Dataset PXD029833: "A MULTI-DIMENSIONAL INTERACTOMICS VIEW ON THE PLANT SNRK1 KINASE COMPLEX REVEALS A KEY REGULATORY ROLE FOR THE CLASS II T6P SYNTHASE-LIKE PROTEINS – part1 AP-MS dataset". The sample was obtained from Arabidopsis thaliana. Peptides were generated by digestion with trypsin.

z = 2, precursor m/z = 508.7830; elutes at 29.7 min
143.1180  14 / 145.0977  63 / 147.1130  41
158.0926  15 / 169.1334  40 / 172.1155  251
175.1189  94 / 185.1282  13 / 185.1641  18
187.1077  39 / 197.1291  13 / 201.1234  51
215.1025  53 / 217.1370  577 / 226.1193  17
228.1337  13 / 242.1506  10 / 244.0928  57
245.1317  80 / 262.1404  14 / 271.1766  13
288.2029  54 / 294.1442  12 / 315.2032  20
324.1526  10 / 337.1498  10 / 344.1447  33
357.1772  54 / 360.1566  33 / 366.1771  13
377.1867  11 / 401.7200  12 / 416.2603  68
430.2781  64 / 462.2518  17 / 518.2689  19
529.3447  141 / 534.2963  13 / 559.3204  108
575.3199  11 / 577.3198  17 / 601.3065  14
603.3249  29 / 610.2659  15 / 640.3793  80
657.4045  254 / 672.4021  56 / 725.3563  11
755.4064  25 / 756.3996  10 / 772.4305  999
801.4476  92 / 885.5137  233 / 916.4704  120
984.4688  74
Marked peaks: 175.1189 (y1 +R), 288.2029 (y2 +L), 416.2603 (y3 +Q), 529.3447 (y4 +L), 657.4045 (y5 +Q), 772.4305 (y6 +D), 885.5137 (y7 +I), 245.1317 (b2 +MI), 360.1566 (b3 +D), 601.3065 (b5 +QL), 158.0926 (y1-NH3), 271.1766 (y2-NH3), 640.3793 (y5-NH3), 755.4064 (y6-NH3), 217.1370 (a2), 242.1506 (int. QL), 244.0928 (int. DQ), 357.1772 (int. IDQ)
Peptide: MIDQLQLR
Estimated probability: 99%
Elemental formula: C43H77N13O13S
Mass error: +2.9 ppm
Explained intensity: 66%
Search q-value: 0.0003
Specificity: one end was not made by the enzyme